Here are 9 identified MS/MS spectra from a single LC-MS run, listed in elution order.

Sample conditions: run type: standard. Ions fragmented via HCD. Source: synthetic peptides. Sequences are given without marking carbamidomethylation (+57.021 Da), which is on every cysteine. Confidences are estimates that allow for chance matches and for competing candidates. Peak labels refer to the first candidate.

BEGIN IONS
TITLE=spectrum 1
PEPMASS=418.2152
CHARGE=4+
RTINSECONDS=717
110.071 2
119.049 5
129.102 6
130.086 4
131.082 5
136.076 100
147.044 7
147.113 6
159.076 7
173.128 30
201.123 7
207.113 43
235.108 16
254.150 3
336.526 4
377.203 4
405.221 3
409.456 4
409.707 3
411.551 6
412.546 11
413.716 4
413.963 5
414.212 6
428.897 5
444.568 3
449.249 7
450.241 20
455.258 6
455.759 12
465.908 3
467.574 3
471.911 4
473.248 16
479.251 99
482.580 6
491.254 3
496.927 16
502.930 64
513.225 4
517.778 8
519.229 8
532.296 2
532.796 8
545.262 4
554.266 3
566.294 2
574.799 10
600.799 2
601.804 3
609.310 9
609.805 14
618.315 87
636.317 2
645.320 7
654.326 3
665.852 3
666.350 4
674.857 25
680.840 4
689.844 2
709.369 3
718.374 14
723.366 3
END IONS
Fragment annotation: 147.11 y1+ +K, 377.20 y3+ +TE, 449.25 y7++, 517.78 y8++ +H, 574.80 y9++ +N, 618.32 y10++ +S, 412.55 y10+++, 674.86 y11++ +L, 450.24 y11+++, 718.37 y12++ +S, 479.25 y12+++, 502.93 y13+++ +A, 235.11 b2+ +YA, 129.10 y1-H2O+, 130.09 y1-NH3+, 609.31 y10-H2O++, 609.81 y10-NH3++, 665.85 y11-H2O++, 666.35 y11-NH3++, 709.37 y12-H2O++, 207.11 a2+, 413.72 prec-H2O++++, 413.96 prec-NH3++++, 131.08 internal-AS-CO, 159.08 internal-AS, 173.13 internal-SL-CO, 201.12 internal-SL, 110.07 imm. H, 136.08 imm. Y, 414.21 prec-NH3++++ M+1
First choice: YASLSNHQRVHTEK (confidence 99%)
Intensity explained: 78% | Neutral mass: 1668.832 Da

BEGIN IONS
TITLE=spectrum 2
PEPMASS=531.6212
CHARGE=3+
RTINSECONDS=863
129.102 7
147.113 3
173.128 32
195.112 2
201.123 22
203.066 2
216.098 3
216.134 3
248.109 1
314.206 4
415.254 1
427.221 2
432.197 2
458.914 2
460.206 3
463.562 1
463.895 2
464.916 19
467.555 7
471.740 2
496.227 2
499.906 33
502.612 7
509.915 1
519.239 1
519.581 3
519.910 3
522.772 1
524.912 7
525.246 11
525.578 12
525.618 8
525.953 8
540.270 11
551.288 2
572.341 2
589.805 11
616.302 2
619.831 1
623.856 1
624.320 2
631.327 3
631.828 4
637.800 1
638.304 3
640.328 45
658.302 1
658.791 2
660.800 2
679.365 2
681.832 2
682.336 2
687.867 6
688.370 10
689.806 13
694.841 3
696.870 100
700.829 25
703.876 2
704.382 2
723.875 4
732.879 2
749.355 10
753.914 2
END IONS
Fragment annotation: 147.11 y1+ +K, 471.74 y8++, 540.27 y9++ +H, 589.81 y10++ +V, 640.33 y11++ +T, 427.22 y11+++, 696.87 y12++ +L, 464.92 y12+++, 502.61 y13+++ +L, 201.12 b2+ +SL, 314.21 b3+ +L, 415.25 b4+ +T, 723.88 b13++, 129.10 y1-H2O+, 631.33 y11-H2O++, 687.87 y12-H2O++, 173.13 a2+, 525.62 prec-H2O+++, 525.95 prec-H2O+++ M+1, 631.83 y11-H2O++ M+1, 688.37 y12-H2O++ M+1
First choice: SLLTVHQRTHSGEK (confidence 90%)
Intensity explained: 62% | Neutral mass: 1591.842 Da

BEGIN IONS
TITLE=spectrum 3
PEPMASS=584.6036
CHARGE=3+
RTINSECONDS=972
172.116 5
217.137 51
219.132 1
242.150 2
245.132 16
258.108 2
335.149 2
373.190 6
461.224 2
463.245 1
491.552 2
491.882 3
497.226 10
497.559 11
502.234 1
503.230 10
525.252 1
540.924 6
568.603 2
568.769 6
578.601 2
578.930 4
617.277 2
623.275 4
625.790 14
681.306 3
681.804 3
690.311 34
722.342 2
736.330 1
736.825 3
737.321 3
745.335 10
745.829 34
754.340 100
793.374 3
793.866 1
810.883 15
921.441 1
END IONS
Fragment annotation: 335.15 y2+ +CR, 463.25 y3+ +K, 623.28 y4+ +C, 722.34 y5+ +V, 793.37 y6+ +A, 921.44 y7+ +Q, 461.22 y7++, 525.25 y8++ +Q, 568.77 y9++ +S, 625.79 y10++ +N, 690.31 y11++ +E, 754.34 y12++ +Q, 503.23 y12+++, 810.88 y13++ +I, 540.92 y13+++, 245.13 b2+ +MI, 373.19 b3+ +Q, 502.23 b4+ +E, 617.28 y10-NH3++, 681.31 y11-H2O++, 681.80 y11-NH3++, 745.34 y12-H2O++, 745.83 y12-NH3++, 217.14 a2+, 578.60 prec-H2O+++, 578.93 prec-NH3+++, 242.15 internal-IQ, 258.11 internal-QE
First choice: MIQENSQQAVCKCR (confidence 99%)
Intensity explained: 89% | Neutral mass: 1750.789 Da

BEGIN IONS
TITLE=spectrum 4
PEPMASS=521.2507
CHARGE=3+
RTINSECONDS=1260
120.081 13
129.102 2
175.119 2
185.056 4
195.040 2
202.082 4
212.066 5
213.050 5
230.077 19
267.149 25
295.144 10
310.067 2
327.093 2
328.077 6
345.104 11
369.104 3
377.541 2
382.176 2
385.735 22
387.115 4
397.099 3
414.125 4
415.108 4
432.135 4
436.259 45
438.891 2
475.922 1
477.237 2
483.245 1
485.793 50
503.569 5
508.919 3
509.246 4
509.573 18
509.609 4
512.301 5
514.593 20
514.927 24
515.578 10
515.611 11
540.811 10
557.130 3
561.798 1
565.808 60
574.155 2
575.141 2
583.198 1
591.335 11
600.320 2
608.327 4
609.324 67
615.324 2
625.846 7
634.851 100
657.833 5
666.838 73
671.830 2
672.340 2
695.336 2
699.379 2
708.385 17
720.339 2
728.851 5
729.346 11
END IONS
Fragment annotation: 175.12 y1+ +R, 385.74 y7++, 436.26 y8++ +T, 485.79 y9++ +V, 565.81 y10++ +C, 609.32 y11++ +S, 666.84 y12++ +D, 230.08 b2+ +DN, 345.10 b3+ +D, 432.14 b4+ +S, 600.32 y11-H2O++, 657.83 y12-H2O++, 212.07 b2-H2O+, 213.05 b2-NH3+, 327.09 b3-H2O+, 328.08 b3-NH3+, 414.13 b4-H2O+, 415.11 b4-NH3+, 574.16 b5-H2O+, 575.14 b5-NH3+, 202.08 a2+, 515.58 prec-NH3+++
First choice: DNDSCVTPGTRLAR (confidence 99%)
Intensity explained: 53% | Neutral mass: 1560.730 Da

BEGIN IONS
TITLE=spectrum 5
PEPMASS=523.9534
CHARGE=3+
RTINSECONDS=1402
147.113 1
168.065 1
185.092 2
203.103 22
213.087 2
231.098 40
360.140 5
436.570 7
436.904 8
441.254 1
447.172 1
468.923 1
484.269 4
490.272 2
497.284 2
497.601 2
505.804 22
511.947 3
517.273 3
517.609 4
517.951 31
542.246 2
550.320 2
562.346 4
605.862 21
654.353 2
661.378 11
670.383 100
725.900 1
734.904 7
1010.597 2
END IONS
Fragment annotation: 147.11 y1+ +K, 1010.60 y9+, 505.80 y9++, 562.35 y10++ +I, 605.86 y11++ +S, 670.38 y12++ +E, 734.90 y13++ +E, 490.27 y13+++, 231.10 b2+ +TE, 360.14 b3+ +E, 447.17 b4+ +S, 661.38 y12-H2O++, 725.90 y13-H2O++, 213.09 b2-H2O+, 542.25 b5-H2O+, 203.10 a2+, 517.95 prec-H2O+++
First choice: TEESIPTHKLSSLK (confidence 90%)
Intensity explained: 87% | Neutral mass: 1568.838 Da

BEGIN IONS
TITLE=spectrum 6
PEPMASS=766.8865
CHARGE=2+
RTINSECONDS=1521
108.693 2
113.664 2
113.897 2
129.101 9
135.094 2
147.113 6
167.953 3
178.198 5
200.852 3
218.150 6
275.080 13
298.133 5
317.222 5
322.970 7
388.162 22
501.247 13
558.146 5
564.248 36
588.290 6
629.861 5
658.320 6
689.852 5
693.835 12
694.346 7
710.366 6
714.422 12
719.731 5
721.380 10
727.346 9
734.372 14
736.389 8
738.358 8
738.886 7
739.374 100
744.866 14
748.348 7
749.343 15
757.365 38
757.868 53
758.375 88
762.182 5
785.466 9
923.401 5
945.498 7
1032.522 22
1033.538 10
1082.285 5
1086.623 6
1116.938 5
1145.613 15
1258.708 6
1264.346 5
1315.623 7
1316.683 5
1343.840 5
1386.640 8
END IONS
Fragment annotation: 147.11 y1+ +K, 218.15 y2+ +A, 317.22 y3+ +V, 714.42 y7+, 785.47 y8+ +A, 945.50 y9+ +C, 1032.52 y10+ +S, 1145.61 y11+ +L, 1258.71 y12+ +L, 629.86 y12++, 275.08 b2+ +NC, 388.16 b3+ +L, 501.25 b4+ +L, 588.29 b5+ +S, 1315.62 b12+, 658.32 b12++, 1386.64 b13+ +A, 693.84 b13++, 129.10 y1-H2O+, 757.87 prec-H2O++, 758.38 prec-NH3++
First choice: NCLLSCAGPSRVAK (confidence 99%)
Intensity explained: 47% | Neutral mass: 1531.758 Da

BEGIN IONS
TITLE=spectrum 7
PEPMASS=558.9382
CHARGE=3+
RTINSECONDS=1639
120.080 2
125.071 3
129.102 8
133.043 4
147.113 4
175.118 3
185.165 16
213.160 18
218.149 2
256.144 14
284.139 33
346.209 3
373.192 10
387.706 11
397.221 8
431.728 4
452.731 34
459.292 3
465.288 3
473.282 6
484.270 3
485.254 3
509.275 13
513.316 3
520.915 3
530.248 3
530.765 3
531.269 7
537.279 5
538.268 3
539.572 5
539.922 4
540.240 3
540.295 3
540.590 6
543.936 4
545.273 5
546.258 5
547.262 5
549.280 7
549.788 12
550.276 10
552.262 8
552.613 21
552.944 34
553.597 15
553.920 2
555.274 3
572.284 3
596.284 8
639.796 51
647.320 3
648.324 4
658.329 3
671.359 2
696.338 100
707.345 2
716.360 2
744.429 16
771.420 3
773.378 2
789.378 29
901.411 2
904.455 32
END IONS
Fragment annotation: 175.12 y1+ +R, 387.71 y6++, 596.28 y10++, 639.80 y11++ +S, 696.34 y12++ +L, 789.38 y13++ +W, 284.14 b2+ +PW, 397.22 b3+ +L, 901.41 b8+, 256.14 a2+, 552.94 prec-H2O+++
First choice: PWLSSTNDSPRQMR (confidence 90%)
Intensity explained: 45% | Neutral mass: 1673.793 Da

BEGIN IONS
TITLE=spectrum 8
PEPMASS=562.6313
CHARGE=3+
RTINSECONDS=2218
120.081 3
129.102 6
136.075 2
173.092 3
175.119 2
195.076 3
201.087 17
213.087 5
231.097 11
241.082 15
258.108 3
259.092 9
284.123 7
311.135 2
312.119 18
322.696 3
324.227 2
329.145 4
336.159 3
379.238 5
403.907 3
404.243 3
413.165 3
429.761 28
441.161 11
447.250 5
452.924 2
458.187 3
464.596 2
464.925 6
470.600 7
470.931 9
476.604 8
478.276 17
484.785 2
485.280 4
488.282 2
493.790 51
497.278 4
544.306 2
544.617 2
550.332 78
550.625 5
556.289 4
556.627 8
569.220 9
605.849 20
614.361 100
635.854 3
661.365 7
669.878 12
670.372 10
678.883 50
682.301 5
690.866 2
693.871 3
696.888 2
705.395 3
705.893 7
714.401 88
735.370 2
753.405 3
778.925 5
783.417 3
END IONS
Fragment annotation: 175.12 y1+ +R, 488.28 y4+ +EAL, 322.70 y5++ +R, 379.24 y6++ +L, 429.76 y7++ +T, 493.79 y8++ +Q, 550.33 y9++ +L, 614.36 y10++ +Q, 678.88 y11++ +E, 452.92 y11+++, 714.40 y12++ +A, 476.60 y12+++, 778.93 y13++ +E, 259.09 b2+ +EE, 484.79 y8-H2O++, 485.28 y8-NH3++, 605.85 y10-NH3++, 669.88 y11-H2O++, 670.37 y11-NH3++, 705.40 y12-H2O++, 705.89 y12-NH3++, 241.08 b2-H2O+, 312.12 b3-H2O+, 441.16 b4-H2O+, 569.22 b5-H2O+, 682.30 b6-H2O+, 231.10 a2+, 556.63 prec-H2O+++, 173.09 internal-EA-CO, 201.09 internal-EA, 258.11 internal-EQ, 311.14 internal-AEQ-H2O, 329.15 internal-AEQ, 458.19 internal-EAEQ
First choice: EEAEQLQTLREALR (confidence 99%)
Intensity explained: 82% | Neutral mass: 1684.872 Da

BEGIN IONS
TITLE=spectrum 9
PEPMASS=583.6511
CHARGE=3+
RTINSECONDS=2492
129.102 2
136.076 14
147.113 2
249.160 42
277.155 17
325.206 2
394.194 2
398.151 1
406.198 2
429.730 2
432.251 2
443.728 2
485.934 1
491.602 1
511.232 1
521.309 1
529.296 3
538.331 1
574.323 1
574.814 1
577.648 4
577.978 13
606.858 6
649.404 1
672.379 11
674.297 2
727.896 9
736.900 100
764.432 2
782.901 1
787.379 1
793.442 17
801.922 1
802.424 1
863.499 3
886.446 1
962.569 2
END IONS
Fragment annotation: 147.11 y1+ +K, 521.31 y4+ +NLF, 649.40 y5+ +K, 325.21 y5++, 764.43 y6+ +D, 863.50 y7+ +V, 432.25 y7++, 962.57 y8+ +V, 538.33 y9++ +I, 606.86 y10++ +H, 672.38 y11++ +M, 736.90 y12++ +E, 491.60 y12+++, 793.44 y13++ +I, 529.30 y13+++, 277.16 b2+ +YI, 406.20 b3+ +E, 674.30 b5+ +MH, 787.38 b6+ +I, 394.19 b6++, 886.45 b7+ +V, 443.73 b7++, 801.92 b13++, 129.10 y1-H2O+, 727.90 y12-H2O++, 249.16 a2+, 577.65 prec-H2O+++, 577.98 prec-NH3+++, 398.15 internal-EMH, 511.23 internal-IEMH, 136.08 imm. Y, 802.42 b13++ M+1
First choice: YIEMHIVVDKNLFK (confidence 99%)
Intensity explained: 98% | Neutral mass: 1747.931 Da